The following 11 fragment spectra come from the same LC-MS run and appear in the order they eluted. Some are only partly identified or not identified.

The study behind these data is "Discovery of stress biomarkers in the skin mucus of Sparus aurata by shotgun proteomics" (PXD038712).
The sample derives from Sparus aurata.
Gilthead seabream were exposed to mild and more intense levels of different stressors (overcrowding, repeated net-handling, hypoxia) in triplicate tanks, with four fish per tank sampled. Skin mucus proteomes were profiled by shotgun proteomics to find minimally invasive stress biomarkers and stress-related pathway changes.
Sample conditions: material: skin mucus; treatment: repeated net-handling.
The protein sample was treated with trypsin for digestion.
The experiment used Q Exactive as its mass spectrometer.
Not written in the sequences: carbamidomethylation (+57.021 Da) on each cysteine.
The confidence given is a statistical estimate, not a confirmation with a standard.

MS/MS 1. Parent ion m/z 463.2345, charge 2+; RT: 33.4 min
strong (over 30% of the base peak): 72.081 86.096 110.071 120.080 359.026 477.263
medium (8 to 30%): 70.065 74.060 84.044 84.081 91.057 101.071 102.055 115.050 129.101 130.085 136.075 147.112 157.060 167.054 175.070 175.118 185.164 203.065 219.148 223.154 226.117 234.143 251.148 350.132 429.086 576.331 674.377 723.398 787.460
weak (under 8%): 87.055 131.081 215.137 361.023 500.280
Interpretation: SDFVGSVSK (0.99)
Monoisotopic mass: 924.4553 Da
Precursor mass error: -0.9 ppm
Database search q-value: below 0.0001
Explained peaks: 147.11 (y1), 234.14 (y2), 477.26 (y5), 576.33 (y6), 723.40 (y7), 203.07 (b2), 350.13 (b3), 129.10 (y1-H2O), 130.09 (y1-NH3), 175.07 (a2), 72.08 (V immonium), 84.08 (K-NH3 immonium), 120.08 (F immonium)

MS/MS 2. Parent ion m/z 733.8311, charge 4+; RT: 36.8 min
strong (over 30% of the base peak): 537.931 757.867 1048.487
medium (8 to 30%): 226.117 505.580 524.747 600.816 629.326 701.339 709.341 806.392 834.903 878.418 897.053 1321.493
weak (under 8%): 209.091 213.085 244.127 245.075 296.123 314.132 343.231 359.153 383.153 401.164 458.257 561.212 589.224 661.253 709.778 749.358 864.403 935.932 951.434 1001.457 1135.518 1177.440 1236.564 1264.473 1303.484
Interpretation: TDDKDDGEKSDDNLVVDVSNEDPASPR (0.60)
Explained peaks: 806.39 (y15^2+), 1321.49 (b12), 661.25 (b12^2+), 1303.48 (b12-H2O)

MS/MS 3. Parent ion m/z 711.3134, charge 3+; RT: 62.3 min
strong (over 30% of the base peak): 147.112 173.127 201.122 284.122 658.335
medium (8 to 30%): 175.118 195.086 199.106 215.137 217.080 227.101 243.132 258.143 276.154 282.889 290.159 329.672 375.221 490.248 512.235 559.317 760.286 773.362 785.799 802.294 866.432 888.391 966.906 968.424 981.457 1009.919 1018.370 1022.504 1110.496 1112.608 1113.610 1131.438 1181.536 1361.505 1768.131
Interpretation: ISYQDHEEELDDPADVEK (0.99)
Monoisotopic mass: 2130.9229 Da
Precursor mass error: -2.1 ppm
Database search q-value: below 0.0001
Source protein: Interferon-induced GTP-binding protein Mx (Mx1, D9I8B4)
Protein positions: 87-104
Explained peaks: 147.11 (y1), 276.15 (y2), 375.22 (y3), 490.25 (y4), 658.34 (y6), 329.67 (y6^2+), 773.36 (y7), 888.39 (y8), 1009.92 (y17^2+), 201.12 (b2), 258.14 (y2-H2O), 173.13 (a2), 215.14 (int. EL-CO), 243.13 (int. EL), 284.12 (int. DPA), 512.24 (int. PADVE)

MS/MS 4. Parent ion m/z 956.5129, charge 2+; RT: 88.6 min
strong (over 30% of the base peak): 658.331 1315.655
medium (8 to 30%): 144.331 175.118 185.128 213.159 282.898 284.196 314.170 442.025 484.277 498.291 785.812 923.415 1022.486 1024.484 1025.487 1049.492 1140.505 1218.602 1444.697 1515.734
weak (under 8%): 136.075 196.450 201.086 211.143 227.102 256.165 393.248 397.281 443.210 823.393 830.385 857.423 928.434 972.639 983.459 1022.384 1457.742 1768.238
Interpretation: VLALAEPPVVGASASSSSNR (0.90)
Monoisotopic mass: 1911.0062 Da
Precursor mass error: +2.7 ppm
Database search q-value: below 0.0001
Source protein: von Willebrand factor A domain-containing protein 8 (VWA8, A0A671YBV1)
Protein positions: 575-594
Explained peaks: 175.12 (y1), 923.42 (y10), 1022.49 (y11), 1218.60 (y13), 1315.66 (y14), 658.33 (y14^2+), 1444.70 (y15), 1515.73 (y16), 213.16 (b2), 284.20 (b3), 397.28 (b4), 185.13 (int. LA), 201.09 (int. AE), 227.10 (int. EP), 256.17 (int. ALA), 393.25 (int. PPVV)
Apparently also in the isolation window: ELAEITLDPPPNCSAGPK [z=2] - 314.17 (b3), 443.21 (b4), 830.39 (y8), 1024.48 (y10)

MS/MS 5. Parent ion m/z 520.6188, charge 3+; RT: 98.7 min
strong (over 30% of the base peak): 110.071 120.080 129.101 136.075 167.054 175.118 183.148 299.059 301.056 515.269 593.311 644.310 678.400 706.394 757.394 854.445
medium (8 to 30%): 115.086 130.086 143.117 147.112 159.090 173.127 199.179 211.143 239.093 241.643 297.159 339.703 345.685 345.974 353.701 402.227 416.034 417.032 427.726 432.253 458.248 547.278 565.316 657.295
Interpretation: GGPRPQLPIEGPWR (0.99)
Monoisotopic mass: 1558.8368 Da
Precursor mass error: -1.5 ppm
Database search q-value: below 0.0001
Source protein: Selenoprotein J (selenoj, A0A671Y2R8)
Protein positions: 114-127
Explained peaks: 175.12 (y1), 458.25 (y3), 515.27 (y4), 644.31 (y5), 757.39 (y6), 854.45 (y7), 427.73 (y7^2+), 593.31 (b6), 297.16 (b6^2+), 706.39 (b7), 353.70 (b7^2+), 402.23 (b8^2+), 565.32 (a6), 678.40 (a7), 183.15 (int. LP-CO), 211.14 (int. LP), 159.09 (W immonium)

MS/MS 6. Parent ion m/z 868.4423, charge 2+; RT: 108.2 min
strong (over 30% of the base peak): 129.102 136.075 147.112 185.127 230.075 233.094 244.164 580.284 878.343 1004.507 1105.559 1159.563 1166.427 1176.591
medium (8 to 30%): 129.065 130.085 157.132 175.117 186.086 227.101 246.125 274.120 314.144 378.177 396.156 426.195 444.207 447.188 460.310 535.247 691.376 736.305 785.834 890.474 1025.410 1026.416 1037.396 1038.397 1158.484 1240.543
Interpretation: LALDM(+15.99)ATNAQCASLLK (0.99)
Monoisotopic mass: 1734.8644 Da
Precursor mass error: +3.2 ppm
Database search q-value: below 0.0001
Source protein: Osteoclast-stimulating factor 1 (OSTF1, A0A671UW34)
Protein positions: 175-190
Explained peaks: 147.11 (y1), 460.31 (y4), 691.38 (y6), 890.47 (y8), 1004.51 (y9), 1105.56 (y10), 1176.59 (y11), 185.13 (b2), 129.10 (y1-H2O), 130.09 (y1-NH3), 1159.56 (y11-NH3), 580.28 (y11-NH3^2+), 157.13 (a2), 314.14 (int. NAQ), 447.19 (int. ALDM(+15.99))

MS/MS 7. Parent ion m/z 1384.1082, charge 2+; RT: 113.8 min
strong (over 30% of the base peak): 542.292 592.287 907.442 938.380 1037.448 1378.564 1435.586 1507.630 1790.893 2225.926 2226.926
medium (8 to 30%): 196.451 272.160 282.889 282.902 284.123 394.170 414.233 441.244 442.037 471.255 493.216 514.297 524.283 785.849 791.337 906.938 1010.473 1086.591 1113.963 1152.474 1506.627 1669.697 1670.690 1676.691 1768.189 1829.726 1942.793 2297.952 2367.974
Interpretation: TGLQAAPADLCYAGPEDVACDVCTGR (0.99)
Monoisotopic mass: 2766.2048 Da
Precursor mass error: -1.0 ppm
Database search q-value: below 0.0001
Explained peaks: 493.22 (y4), 592.29 (y5), 938.38 (y8), 1037.45 (y9), 1152.47 (y10), 1378.56 (y12), 1435.59 (y13), 1506.63 (y14), 1669.70 (y15), 1829.73 (y16), 1942.79 (y17), 2225.93 (y20), 2367.97 (y22), 272.16 (b3), 471.26 (b5), 542.29 (b6), 524.28 (b6-H2O), 514.30 (a6), 284.12 (int. PAD), 1507.63 (y14 iso1), 1670.69 (y15 iso1), 2226.93 (y20 iso1)

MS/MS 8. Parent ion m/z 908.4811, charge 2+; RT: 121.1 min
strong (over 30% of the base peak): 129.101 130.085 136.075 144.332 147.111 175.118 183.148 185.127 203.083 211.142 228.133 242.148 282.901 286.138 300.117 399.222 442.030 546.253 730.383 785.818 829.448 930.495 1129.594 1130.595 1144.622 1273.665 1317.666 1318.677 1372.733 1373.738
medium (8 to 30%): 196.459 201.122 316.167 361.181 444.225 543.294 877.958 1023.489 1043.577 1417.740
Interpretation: MALQVETLTVQLQGER (0.99)
Monoisotopic mass: 1814.9560 Da
Precursor mass error: -4.6 ppm
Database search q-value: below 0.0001
Source protein: Myosin-10-like (myh14, A0A671X9Y8)
Protein positions: 1822-1837
Explained peaks: 175.12 (y1), 361.18 (y3), 730.38 (y6), 829.45 (y7), 930.50 (y8), 1043.58 (y9), 1144.62 (y10), 1273.67 (y11), 1372.73 (y12), 203.08 (b2), 316.17 (b3), 444.23 (b4), 543.29 (b5), 1373.74 (y12 iso1)

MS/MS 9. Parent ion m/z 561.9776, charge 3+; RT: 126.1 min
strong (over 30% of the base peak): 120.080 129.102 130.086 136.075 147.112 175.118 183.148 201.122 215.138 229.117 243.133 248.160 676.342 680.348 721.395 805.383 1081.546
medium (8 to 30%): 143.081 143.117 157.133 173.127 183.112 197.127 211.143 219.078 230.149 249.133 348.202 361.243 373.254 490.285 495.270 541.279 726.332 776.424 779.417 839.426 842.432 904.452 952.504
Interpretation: LEPRVEEDLLELTK (0.90)
Monoisotopic mass: 1682.9091 Da
Precursor mass error: +1.1 ppm
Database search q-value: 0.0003
Source protein: Receptor (TNFRSF)-interacting serine-threonine kinase 1, like (ripk1l, A0A671Y7F5)
Protein positions: 293-306
Explained peaks: 147.11 (y1), 248.16 (y2), 361.24 (y3), 490.29 (y4), 721.40 (y12^2+), 243.13 (b2), 1081.55 (b9), 541.28 (b9^2+), 129.10 (y1-H2O), 130.09 (y1-NH3), 230.15 (y2-H2O), 215.14 (a2)

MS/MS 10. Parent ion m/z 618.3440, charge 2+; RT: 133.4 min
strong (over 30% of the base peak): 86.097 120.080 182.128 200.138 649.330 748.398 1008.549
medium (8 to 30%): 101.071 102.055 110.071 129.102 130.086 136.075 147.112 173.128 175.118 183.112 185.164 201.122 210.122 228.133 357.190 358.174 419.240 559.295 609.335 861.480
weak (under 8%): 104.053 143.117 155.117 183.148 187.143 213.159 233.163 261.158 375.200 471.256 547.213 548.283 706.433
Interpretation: QVFLVTELMR (0.99)
Monoisotopic mass: 1234.6744 Da
Precursor mass error: -0.8 ppm
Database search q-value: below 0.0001
Source protein: Ribosomal protein S6 kinase (RPS6KA1, A0A671VA79)
Protein positions: 512-521
Explained peaks: 175.12 (y1), 419.24 (y3), 548.28 (y4), 649.33 (y5), 748.40 (y6), 861.48 (y7), 1008.55 (y8), 228.13 (b2), 375.20 (b3), 210.12 (b2-H2O), 357.19 (b3-H2O), 358.17 (b3-NH3), 471.26 (b4-NH3), 101.07 (a1), 200.14 (a2), 609.34 (parent-H2O^2+), 173.13 (int. VT-CO), 183.11 (int. VT-H2O), 185.16 (int. LV-CO), 201.12 (int. VT), 213.16 (int. LV), 233.16 (int. FL-CO), 261.16 (int. FL), 86.10 (L/I immonium), 102.06 (E immonium), 104.05 (M immonium), 120.08 (F immonium)

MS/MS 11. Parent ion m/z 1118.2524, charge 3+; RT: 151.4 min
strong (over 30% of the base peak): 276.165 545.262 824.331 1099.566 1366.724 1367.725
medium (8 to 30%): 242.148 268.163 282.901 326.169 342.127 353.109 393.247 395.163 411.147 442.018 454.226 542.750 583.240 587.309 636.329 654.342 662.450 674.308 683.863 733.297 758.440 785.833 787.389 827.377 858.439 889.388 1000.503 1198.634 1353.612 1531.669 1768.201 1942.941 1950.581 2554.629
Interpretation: FVTPLSLPEVLSQPDESFPAVVNVLEGPDTR (0.90)
Monoisotopic mass: 3351.7238 Da
Precursor mass error: +3.4 ppm
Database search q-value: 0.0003
Source protein: Thymocyte selection associated family member 2 (THEMIS2, A0A671WS07)
Protein positions: 161-191
Explained peaks: 276.17 (y2), 545.26 (y5), 674.31 (y6), 787.39 (y7), 1000.50 (y9), 1099.57 (y10), 1198.63 (y11), 1366.72 (y13), 683.86 (y13^2+), 758.44 (b7), 268.16 (int. PAV), 326.17 (int. PEV), 342.13 (int. PDE), 654.34 (int. PEVLSQ), 1367.73 (y13 iso1)